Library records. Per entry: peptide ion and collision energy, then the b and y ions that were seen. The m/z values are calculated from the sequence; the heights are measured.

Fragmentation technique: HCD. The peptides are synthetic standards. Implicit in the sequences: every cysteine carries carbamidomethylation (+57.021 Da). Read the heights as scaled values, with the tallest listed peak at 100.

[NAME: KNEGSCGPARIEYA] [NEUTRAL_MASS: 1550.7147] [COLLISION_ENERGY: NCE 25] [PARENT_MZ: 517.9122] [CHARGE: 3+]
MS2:
253.118 : 22 y2
338.640 : 1 b6²⁺
367.150 : 2 b7²⁺
372.188 : 1 b3
382.161 : 1 y3
410.222 : 11 y7²⁺
429.209 : 1 b4
438.732 : 3 y8²⁺
495.245 : 1 y4
516.241 : 3 b5
518.748 : 2 y9²⁺
529.246 : 4 b10²⁺
585.788 : 6 b11²⁺
650.309 : 100 b12²⁺
676.272 : 2 b6
722.383 : 3 y6
731.841 : 58 b13²⁺
733.293 : 6 b7
819.436 : 11 y7
876.457 : 5 y8

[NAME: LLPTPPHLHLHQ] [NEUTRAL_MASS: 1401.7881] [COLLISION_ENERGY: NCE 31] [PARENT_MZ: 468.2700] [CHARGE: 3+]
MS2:
147.076 : 1 y1
227.175 : 14 b2
284.135 : 16 y2
392.714 : 14 y6²⁺
397.219 : 7 y3
441.241 : 17 y7²⁺
489.767 : 100 y8²⁺
534.278 : 9 y4
540.291 : 12 y9²⁺
588.817 : 4 y10²⁺
647.362 : 5 y5
784.421 : 7 y6
881.474 : 14 y7
978.527 : 17 y8

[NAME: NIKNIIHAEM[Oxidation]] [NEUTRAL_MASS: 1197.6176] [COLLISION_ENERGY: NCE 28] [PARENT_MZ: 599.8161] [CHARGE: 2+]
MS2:
166.053 : 53 y1
228.134 : 69 b2
295.096 : 25 y2
356.229 : 14 b3
366.133 : 39 y3
417.253 : 30 b7²⁺
452.772 : 21 b8²⁺
470.272 : 15 b4
486.253 : 99 y8²⁺
503.192 : 100 y4
517.293 : 76 b9²⁺
542.795 : 31 y9²⁺
583.356 : 25 b5
616.276 : 40 y5
696.440 : 28 b6
729.360 : 21 y6
833.499 : 37 b7
843.403 : 86 y7
904.536 : 23 b8
971.498 : 85 y8
1033.579 : 12 b9

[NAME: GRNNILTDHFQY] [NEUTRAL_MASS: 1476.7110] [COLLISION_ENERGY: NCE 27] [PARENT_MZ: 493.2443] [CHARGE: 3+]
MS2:
182.081 : 32 y1
214.130 : 1 b2
221.611 : 3 b4²⁺
278.154 : 15 b5²⁺
310.140 : 1 y2
328.173 : 3 b3
334.696 : 2 b6²⁺
355.151 : 2 y5²⁺
385.219 : 1 b7²⁺
405.674 : 1 y6²⁺
442.216 : 100 b4
442.733 : 1 b8²⁺
457.208 : 2 y3
462.217 : 1 y7²⁺
511.262 : 23 b9²⁺
555.300 : 80 b5
584.797 : 20 b10²⁺
594.267 : 7 y4
648.826 : 41 b11²⁺
668.384 : 8 b6
709.294 : 6 y5
769.432 : 1 b7
810.342 : 43 y6
884.458 : 6 b8
923.426 : 23 y7
1021.517 : 2 b9
1168.586 : 1 b10

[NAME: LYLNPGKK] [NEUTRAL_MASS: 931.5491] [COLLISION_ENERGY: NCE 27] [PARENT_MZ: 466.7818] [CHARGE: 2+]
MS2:
147.113 : 4 y1
275.208 : 1 y2
277.155 : 42 b2
328.708 : 3 y6²⁺
332.229 : 2 y3
390.239 : 5 b3
410.240 : 15 y7²⁺
429.282 : 31 y4
504.282 : 2 b4
543.325 : 24 y5
601.334 : 1 b5
656.409 : 100 y6
658.356 : 1 b6
786.451 : 1 b7
819.472 : 31 y7

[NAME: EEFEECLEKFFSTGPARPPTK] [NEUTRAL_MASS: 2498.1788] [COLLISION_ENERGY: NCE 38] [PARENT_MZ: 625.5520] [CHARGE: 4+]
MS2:
147.113 : 76 y1
259.092 : 55 b2
383.732 : 60 y7²⁺
406.161 : 18 b3
412.243 : 54 y8²⁺
442.266 : 63 y4
462.767 : 27 y9²⁺
506.283 : 30 y10²⁺
598.367 : 17 y5
653.351 : 34 y12²⁺
717.399 : 34 y13²⁺
766.457 : 94 y7
781.920 : 15 y14²⁺
823.478 : 100 y8
918.477 : 20 y16²⁺
924.526 : 59 y9
1011.558 : 55 y10
1158.627 : 27 y11
1305.695 : 29 y12

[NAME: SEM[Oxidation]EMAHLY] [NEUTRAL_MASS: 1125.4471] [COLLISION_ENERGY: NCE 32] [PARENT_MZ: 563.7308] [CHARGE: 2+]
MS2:
182.081 : 100 y1
217.082 : 58 b2
295.165 : 20 y2
364.117 : 12 b3
416.652 : 6 b7²⁺
432.224 : 37 y3
455.694 : 14 y7²⁺
493.160 : 5 b4
503.261 : 28 y4
634.302 : 30 y5
695.237 : 5 b6
763.344 : 33 y6
910.380 : 40 y7

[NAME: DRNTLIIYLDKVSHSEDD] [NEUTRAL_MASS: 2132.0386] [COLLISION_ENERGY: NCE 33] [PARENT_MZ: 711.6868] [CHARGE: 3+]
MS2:
134.045 : 17 y1
249.072 : 17 y2
357.201 : 10 b6²⁺
458.704 : 10 y8²⁺
487.226 : 11 b4
600.310 : 54 b5
602.205 : 13 y5
654.291 : 12 y11²⁺
689.237 : 21 y6
713.394 : 100 b6
722.912 : 8 b12²⁺
788.306 : 15 y7
826.478 : 76 b7
834.957 : 21 b14²⁺
878.473 : 8 b15²⁺
916.401 : 14 y8
989.541 : 32 b8
1031.428 : 27 y9
1144.512 : 24 y10
1217.652 : 12 b10
1307.575 : 14 y11

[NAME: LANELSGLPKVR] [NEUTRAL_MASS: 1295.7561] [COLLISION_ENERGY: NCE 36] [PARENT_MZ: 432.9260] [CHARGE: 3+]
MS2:
175.119 : 18 y1
185.128 : 15 b2
250.171 : 13 y4²⁺
274.187 : 5 y2
299.171 : 1 b3
335.224 : 2 y6²⁺
378.740 : 12 y7²⁺
402.282 : 9 y3
435.282 : 4 y8²⁺
499.335 : 81 y4
612.419 : 7 y5
669.441 : 41 y6
756.473 : 100 y7
869.557 : 38 y8
998.599 : 7 y9

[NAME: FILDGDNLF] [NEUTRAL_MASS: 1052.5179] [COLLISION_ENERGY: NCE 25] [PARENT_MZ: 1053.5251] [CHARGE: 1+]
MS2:
166.086 : 1 y1
261.160 : 22 b2
279.170 : 2 y2
374.244 : 9 b3
393.213 : 3 y3
489.271 : 18 b4
508.240 : 1 y4
546.292 : 5 b5
565.262 : 6 y5
661.319 : 31 b6
680.289 : 19 y6
775.362 : 61 b7
793.373 : 43 y7
888.446 : 100 b8
906.457 : 2 y8

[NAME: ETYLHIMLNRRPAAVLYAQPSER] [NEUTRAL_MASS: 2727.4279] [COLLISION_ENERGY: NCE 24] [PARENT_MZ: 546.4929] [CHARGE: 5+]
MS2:
175.119 : 3 y1
244.627 : 21 y4²⁺
304.162 : 2 y2
391.194 : 9 y3
488.246 : 100 y4
556.300 : 2 b14³⁺
589.323 : 5 b15³⁺
616.305 : 4 y5
627.017 : 27 b16³⁺
681.372 : 16 b17³⁺
687.342 : 3 y6
705.051 : 18 b18³⁺
883.480 : 3 b15²⁺
940.022 : 18 b16²⁺
1021.554 : 9 b17²⁺